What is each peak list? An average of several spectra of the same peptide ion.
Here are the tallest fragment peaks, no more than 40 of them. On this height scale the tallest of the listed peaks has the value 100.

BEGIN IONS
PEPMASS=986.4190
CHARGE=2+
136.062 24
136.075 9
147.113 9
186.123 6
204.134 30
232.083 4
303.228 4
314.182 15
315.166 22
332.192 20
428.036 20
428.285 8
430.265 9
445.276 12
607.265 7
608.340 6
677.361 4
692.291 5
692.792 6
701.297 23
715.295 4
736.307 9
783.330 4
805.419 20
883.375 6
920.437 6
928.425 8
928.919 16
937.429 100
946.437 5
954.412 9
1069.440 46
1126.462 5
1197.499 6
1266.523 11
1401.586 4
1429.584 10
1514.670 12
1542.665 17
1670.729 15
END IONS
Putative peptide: FMGRDEFADGAS[Phospho]YLQGK, near certain
Monoisotopic mass: 1970.8234 Da; Bond coverage: 12 of 16; Organism: Escherichia coli; Residues the ladder does not order: F1-D5
Peaks accounted for: imm. Y = 136.075, y1 = 147.113, y2-H2O = 186.123, y2 = 204.134, y3-H2O = 314.182, y3-NH3 = 315.166, y3 = 332.192, y4 = 445.276, b5 = 607.265, y5 = 608.340, y6-H3PO4 = 677.361, b13-H3PO4++ = 715.295, b6 = 736.307, y8-H3PO4 = 805.419, b7 = 883.375, parent-H3PO4++ = 937.429, b8 = 954.412, b9 = 1069.440, b10 = 1126.462, b11 = 1197.499, b12-H3PO4 = 1266.523, b13-H3PO4 = 1429.584, b14-H3PO4 = 1542.665, b15-H3PO4 = 1670.729

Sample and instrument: This one is from Escherichia coli. Tandem mass spectra were obtained by HCD.